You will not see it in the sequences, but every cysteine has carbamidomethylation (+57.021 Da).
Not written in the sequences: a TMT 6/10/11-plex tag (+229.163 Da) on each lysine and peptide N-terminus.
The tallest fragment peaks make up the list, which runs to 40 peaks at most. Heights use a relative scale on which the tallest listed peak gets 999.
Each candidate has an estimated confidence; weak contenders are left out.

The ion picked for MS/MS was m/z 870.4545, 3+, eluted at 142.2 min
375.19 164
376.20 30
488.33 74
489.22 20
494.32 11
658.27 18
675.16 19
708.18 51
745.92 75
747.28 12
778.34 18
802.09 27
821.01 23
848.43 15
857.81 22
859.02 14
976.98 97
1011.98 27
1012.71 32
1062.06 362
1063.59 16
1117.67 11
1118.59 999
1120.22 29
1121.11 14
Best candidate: GGAFNSCLMGCKPIAVLPAGM (confidence 0.60)
Fragment matches:
375.19 164 y_4
376.20 30 y_4 M+1
488.33 74 y_5
489.22 20 y_5 M+1
494.32 11 n/a
658.27 18 n/a
675.16 19 n/a
708.18 51 n/a
745.92 75 n/a
747.28 12 n/a
778.34 18 n/a
802.09 27 n/a
821.01 23 n/a
848.43 15 n/a
857.81 22 n/a
859.02 14 n/a
976.98 97 b_14^2
1011.98 27 b_15^2
1012.71 32 n/a
1062.06 362 n/a
1063.59 16 n/a
1117.67 11 n/a
1118.59 999 b_17^2
1120.22 29 n/a
1121.11 14 n/a

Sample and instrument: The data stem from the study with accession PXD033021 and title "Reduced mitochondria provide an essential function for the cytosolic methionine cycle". Organism: Paratrimastix pyriformis. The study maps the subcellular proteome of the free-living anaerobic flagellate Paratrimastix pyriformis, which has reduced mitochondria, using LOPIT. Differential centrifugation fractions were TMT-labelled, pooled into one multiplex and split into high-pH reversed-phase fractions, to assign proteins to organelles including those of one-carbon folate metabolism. Experimental condition: material: cells; tmt channels: differential centrifugation subcellular fractions (LOPIT). The enzyme used for digestion was trypsin. Instrument and fragmentation method: Orbitrap Fusion, CID. Fragment m/z values are accurate only to about 0.5.